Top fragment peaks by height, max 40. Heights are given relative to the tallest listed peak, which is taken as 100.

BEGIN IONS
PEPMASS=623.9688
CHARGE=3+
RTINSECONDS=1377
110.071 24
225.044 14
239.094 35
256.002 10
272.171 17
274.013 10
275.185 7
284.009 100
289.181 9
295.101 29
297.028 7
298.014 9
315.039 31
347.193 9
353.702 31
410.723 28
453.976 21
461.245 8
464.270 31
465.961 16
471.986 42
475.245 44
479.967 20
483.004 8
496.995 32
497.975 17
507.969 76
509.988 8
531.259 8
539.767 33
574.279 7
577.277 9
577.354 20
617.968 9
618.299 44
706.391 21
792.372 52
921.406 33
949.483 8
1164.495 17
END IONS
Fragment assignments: y3 at 347.193; y5 at 577.277; y7 at 792.372; y8 at 921.406; y10 at 1164.495; b3 at 464.270; b4 at 577.354; b4 2+ at 289.181; b5 at 706.391; b5 2+ at 353.702; b6 2+ at 410.723; b7 at 949.483; b7 2+ at 475.245; b8 2+ at 539.767; b8-NH3 2+ at 531.259; b9-H2O 2+ at 574.279; parent-H2O 3+ at 617.968; parent-NH3 3+ at 618.299; imm(H) at 110.071
Best hit: [+42.0106]-RKHLENEESQETAEK (prob. 99%)
Calculated mass: 1868.8864 Da | Precursor mass error: -1.0 ppm | Explained intensity: 46% | Cleavages seen: 8 of 14 | Source protein: Protein FAM170A (FAM170A, A1A519) | Location: 7-21 | Precursor neutral mass: 1868.885 Da

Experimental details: This sample is of Homo sapiens origin. Cleavage enzyme: trypsin. For these spectra the fragmentation method was HCD.